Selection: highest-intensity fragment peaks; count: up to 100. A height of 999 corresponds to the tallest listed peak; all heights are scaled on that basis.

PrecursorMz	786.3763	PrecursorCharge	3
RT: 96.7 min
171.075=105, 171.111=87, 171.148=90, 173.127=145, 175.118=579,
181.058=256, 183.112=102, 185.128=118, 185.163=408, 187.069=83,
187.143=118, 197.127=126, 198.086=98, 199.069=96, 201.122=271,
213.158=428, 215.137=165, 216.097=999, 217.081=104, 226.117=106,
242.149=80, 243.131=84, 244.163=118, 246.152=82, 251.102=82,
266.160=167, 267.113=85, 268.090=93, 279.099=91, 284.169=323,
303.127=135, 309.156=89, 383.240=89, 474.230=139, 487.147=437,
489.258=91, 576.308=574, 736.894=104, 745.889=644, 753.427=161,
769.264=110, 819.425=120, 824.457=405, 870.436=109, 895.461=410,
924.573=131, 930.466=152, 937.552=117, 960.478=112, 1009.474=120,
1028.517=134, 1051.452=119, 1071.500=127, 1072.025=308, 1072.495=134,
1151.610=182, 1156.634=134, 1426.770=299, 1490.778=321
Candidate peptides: {"SQSSNDTFPTAM[+15.9949]HIAAAVEVHK": "probable, 90%"}
Modifications: oxidation on M12
Chemical formula: C100H157N29O35S
Monoisotopic mass: 2356.1118 Da
Mass error: -2.0 ppm
Share of listed intensity explained: 37%
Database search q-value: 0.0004
Taxon: Mus musculus
Neutral mass: 2356.107 Da
Order taken from the database: S1-Q2, S4-T7, P9-H13, A16-E19, H21-K22
Explained peaks: 198.086 b2-H2O+, 199.069 b2-NH3+, 216.097 b2+, 242.149 AAV internal, 266.160 y2-H2O+, 284.169 y2+, 303.127 b3+, 383.240 y3+, 736.894 y14-H2O++, 745.889 y14++, 753.427 y7+, 819.425 y15++, 824.457 y8+, 937.552 y9+, 1071.500 y20++, 1426.770 y14-CH4SO+, 1490.778 y14+

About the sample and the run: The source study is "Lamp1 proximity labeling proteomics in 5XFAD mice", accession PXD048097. Sample species: Mus musculus. Sample details: treatment: proximity labeling with Lamp1 bait. Enzyme: trypsin. Precursors were fragmented using HCD; instrument: Q Exactive.